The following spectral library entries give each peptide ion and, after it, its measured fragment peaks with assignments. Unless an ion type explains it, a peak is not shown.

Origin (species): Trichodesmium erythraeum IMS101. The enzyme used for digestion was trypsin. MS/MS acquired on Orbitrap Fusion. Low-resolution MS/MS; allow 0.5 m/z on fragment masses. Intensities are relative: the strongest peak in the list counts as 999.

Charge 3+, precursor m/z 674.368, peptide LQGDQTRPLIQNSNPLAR
175.00	142	y1
241.98	89	b2
456.20	92	y4
570.19	74	y5
612.27	54	y11^2
657.28	91	y6
740.92	101	y13^2
771.29	115	y7
804.33	344	y14^2
861.90	71	y15^2
882.40	121	y8-17 or y16-17^2
890.85	999	y16^2
899.39	116	y8
945.91	159	y17-17^2 or y17-18^2
954.85	225	y17^2
1012.39	61	y9
1222.57	147	y11
1223.61	107	y11+i
Est. probability: 99%

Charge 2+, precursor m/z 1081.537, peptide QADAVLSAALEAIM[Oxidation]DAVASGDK
200.06	321	b2
298.09	568	b3-17
315.10	667	b3
319.06	304	y3
368.04	733	b4-18
369.00	864	b4-17
370.06	277	b4-17+i
386.08	791	b4
457.12	585	a5
467.20	439	b5-18
477.17	999	y5
485.17	482	b5
576.17	747	y6
580.26	308	b6-18
581.20	311	b6-17
647.24	748	y7
762.28	574	y8
810.21	296	b9-17
1335.54	426	y13
1336.44	376	y13+i
1564.69	301	y16
Est. probability: 99%

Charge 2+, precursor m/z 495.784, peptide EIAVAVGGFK
147.03	174	y1
215.06	638	a2
243.04	148	b2
294.14	144	y2
296.14	118	b3-18
314.11	89	b3
333.08	145	y3-18
351.18	138	y3
390.16	80	y4-18
395.15	104	b4-18
408.14	529	y4
409.13	94	y4+i
507.17	447	y5
508.14	119	y5+i
578.22	999	y6
579.27	343	y6+i
677.29	292	y7
678.26	65	y7+i
748.37	445	y8
749.30	191	y8+i
Est. probability: 99%

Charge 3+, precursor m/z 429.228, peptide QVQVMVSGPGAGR
175.07	591	y1
200.01	212	a2
228.08	341	b2
232.03	229	y2
338.15	359	b3-18
339.10	660	b3-17
356.10	553	b3
360.14	929	y4
361.09	276	y4+i
437.16	322	b4-18
438.20	491	b4-17
455.18	552	b4
457.16	412	y5
497.17	176	y6-17
514.22	321	y6
584.26	220	y7-17
586.21	255	b5
601.27	999	y7
602.27	328	y7+i
Est. probability: 99%